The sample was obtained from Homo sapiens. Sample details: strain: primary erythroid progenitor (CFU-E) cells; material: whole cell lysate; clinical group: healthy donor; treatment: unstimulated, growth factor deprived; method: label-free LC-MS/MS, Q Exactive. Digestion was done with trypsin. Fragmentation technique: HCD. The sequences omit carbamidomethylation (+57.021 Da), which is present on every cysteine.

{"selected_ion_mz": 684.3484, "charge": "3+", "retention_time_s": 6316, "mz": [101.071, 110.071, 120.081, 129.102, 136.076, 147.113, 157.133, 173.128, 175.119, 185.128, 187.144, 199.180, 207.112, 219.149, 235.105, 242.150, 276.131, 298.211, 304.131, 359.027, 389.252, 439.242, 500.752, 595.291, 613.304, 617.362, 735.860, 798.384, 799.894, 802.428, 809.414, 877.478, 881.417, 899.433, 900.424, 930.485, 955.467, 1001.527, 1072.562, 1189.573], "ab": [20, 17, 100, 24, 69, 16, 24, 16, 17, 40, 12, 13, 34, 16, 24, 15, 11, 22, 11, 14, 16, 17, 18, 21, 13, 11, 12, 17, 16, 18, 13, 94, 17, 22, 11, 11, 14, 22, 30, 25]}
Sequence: RVADGGGAGGTFQPYLDTLR (fairly confident, 90%)
Theoretical neutral mass: 2050.0232 Da
Precursor error: +0.1 ppm
Matched intensity: 46%
Protein: Signal recognition particle receptor subunit beta (SRPRB, Q9Y5M8)
Location: 8-27
Taxon: Homo sapiens
Residues the ladder does not order: R1-G7, A8-G10, F12-Q13, P14-Y15, L16-D17, T18-L19
Peak annotations: {"b2-17^2": 120.081, "y7": 877.478, "imm Y": 136.076, "b11": 899.433, "b7-18": 595.291, "imm Q": 101.071, "b11-18": 881.417, "b10": 798.384, "y1": 175.119, "y7^2": 439.242, "y3": 389.252, "b7": 613.304, "y5": 617.362}